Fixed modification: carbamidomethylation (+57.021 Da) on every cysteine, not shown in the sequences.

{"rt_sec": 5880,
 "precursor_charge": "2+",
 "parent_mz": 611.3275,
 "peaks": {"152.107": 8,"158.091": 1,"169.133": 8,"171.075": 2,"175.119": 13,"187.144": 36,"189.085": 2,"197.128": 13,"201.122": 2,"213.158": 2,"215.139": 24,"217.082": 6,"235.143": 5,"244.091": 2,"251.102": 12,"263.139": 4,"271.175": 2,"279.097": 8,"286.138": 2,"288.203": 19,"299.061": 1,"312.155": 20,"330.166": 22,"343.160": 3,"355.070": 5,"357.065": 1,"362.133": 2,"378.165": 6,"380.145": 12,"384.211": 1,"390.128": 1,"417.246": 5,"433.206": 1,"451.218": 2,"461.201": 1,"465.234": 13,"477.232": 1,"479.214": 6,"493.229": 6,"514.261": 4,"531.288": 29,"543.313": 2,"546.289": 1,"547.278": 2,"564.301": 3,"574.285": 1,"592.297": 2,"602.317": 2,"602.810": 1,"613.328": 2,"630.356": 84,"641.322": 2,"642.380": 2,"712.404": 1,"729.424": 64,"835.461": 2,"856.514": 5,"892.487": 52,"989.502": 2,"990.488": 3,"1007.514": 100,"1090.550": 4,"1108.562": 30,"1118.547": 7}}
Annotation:
- 175.119: y1 +R
- 288.203: y2 +L
- 417.246: y3 +E
- 531.288: y4 +N
- 630.356: y5 +V
- 729.424: y6 +V
- 892.487: y7 +Y
- 1007.514: y8 +D
- 1108.562: y9 +T
- 215.139: b2 +LT
- 330.166: b3 +D
- 493.229: b4 +Y
- 592.297: b5 +V
- 158.091: y1-NH3
- 271.175: y2-NH3
- 514.261: y4-NH3
- 613.328: y5-NH3
- 712.404: y6-NH3
- 989.502: y8-H2O
- 990.488: y8-NH3
- 1090.550: y9-H2O
- 197.128: b2-H2O
- 312.155: b3-H2O
- 574.285: b5-H2O
- 187.144: a2
- 465.234: a4
- 564.301: a5
- 602.317: parent-H2O++
- 602.810: parent-NH3++
- 189.085: int. TD-CO
- 217.082: int. TD
- 235.143: int. YV-CO
- 244.091: int. NE
- 251.102: int. DY-CO
- 263.139: int. YV
- 279.097: int. DY
- 343.160: int. VNE
- 362.133: int. TDY-H2O
- 378.165: int. DYV
- 380.145: int. TDY
- 477.232: int. DYVV
- 479.214: int. TDYV
Potential peptides:
1) LTDYVVNELR | very high
Modified residues: none
Calculated monoisotopic mass: 1220.6401 Da
Precursor mass error: +0.3 ppm
Intensity explained: 91%
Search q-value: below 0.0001
Protein: AB hydrolase-1 domain-containing protein (aq_327, O66664)
Location: 60-69
Taxon: Aquifex aeolicus

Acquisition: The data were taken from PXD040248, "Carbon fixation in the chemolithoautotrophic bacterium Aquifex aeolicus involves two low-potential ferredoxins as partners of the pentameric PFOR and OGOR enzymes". In terms of species, the sample is from Aquifex aeolicus. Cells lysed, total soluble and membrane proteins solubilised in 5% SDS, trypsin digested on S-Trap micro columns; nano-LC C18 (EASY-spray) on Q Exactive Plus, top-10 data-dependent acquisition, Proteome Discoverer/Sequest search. Recorded for this sample: strain: VF5; material: cells; medium: SME mineral medium with thiosulfate under H2/CO2; time: late exponential phase; extract: total protein extract (5% SDS), S-Trap digestion. The protein sample was treated with trypsin for digestion. Precursor fragmentation: HCD.